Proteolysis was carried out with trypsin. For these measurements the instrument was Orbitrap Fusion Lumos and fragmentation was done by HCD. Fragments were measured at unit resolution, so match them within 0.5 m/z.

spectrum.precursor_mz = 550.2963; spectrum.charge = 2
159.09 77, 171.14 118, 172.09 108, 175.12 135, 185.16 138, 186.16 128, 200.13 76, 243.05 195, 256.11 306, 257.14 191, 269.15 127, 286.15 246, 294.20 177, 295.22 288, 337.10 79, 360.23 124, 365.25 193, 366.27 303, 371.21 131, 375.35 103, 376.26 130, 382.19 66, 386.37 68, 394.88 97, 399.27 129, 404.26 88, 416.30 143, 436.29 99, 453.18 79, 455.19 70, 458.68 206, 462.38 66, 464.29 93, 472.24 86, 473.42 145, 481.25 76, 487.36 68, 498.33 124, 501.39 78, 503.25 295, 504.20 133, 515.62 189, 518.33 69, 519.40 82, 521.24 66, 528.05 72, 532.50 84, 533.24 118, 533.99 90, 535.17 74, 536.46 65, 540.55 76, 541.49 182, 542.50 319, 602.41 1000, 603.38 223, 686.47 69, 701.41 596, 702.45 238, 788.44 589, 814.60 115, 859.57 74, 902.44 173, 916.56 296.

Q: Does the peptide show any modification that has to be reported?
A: No.

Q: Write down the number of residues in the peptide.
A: It has 11 residues.

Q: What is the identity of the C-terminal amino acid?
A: R (arginine).

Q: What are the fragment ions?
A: 172.09 [b2]; 175.12 [y1]; 269.15 [b3-17]; 286.15 [b3]; 371.21 [a4]; 382.19 [b4-17]; 399.27 [b4]; 416.30 [y4]; 481.25 [b5-17]; 498.33 [b5]; 503.25 [y5]; 504.20 [y5 M+1]; 541.49 [precursor-18(2+)]; 602.41 [y6]; 603.38 [y6 M+1]; 701.41 [y7]; 702.45 [y7 M+1]; 814.60 [y8]

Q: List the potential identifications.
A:
1. GNNLVVSPSGR 99%

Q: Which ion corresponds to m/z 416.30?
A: Ion: y4. m/z: 416.30. Corresponds to the last 4 residues (PSGR), charge 1+.

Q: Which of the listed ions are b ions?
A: b2, b3, b4 and b5.